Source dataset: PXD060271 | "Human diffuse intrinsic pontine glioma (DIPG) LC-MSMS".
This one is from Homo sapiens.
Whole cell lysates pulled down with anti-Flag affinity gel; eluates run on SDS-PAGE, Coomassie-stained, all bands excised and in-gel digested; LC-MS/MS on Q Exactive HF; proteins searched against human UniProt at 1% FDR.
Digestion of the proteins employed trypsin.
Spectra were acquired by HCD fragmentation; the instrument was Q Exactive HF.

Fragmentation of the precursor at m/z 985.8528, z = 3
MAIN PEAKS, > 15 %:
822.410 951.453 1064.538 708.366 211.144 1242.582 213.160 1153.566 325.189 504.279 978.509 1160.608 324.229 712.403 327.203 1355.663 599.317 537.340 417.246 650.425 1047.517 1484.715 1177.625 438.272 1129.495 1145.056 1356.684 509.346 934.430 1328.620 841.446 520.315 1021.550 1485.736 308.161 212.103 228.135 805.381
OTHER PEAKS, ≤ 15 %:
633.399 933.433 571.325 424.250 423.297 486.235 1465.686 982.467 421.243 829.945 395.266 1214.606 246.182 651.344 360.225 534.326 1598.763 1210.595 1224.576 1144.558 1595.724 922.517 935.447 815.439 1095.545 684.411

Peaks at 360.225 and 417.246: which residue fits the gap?
Difference 57.021, in line with glycine (G) (residue mass 57.021).

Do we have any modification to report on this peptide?
Yes, it bears trioxidation on C16.

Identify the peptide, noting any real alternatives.
VLNPLLPYGPALIEHC[Trioxidation]LLENGFSGNVK, fairly confident

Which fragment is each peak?
211.144: internal PL
212.103: internal NP
213.160: b2
228.135: internal LN
246.182: y2
324.229: internal PLL
325.189: internal LNP
327.203: b3
360.225: y3
395.266: internal PALI
417.246: y4
438.272: internal LNPL
486.235: internal PYGPA
504.279: y5
509.346: a5
520.315: b5-NH3
537.340: b5
599.317: internal PYGPAL
633.399: b6-NH3
650.425: b6
651.344: y6
708.366: y7
805.381: y8-NH3
822.410: y8
934.430: y9-NH3
951.453: y9
1047.517: y10-NH3
1064.538: y10
1144.558: y21-H2O++
1145.056: y21-NH3++
1153.566: y21++
1160.608: y11-NH3
1177.625: y11
1328.620: y12
1465.686: y13

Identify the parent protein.
Ribosome quality control complex subunit NEMF (NEMF, O60524), residues 186 to 212.

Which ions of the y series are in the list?
y2, y3, y4, y5, y6, y7, y8, y9, y10, y11, y12, y13 and y21.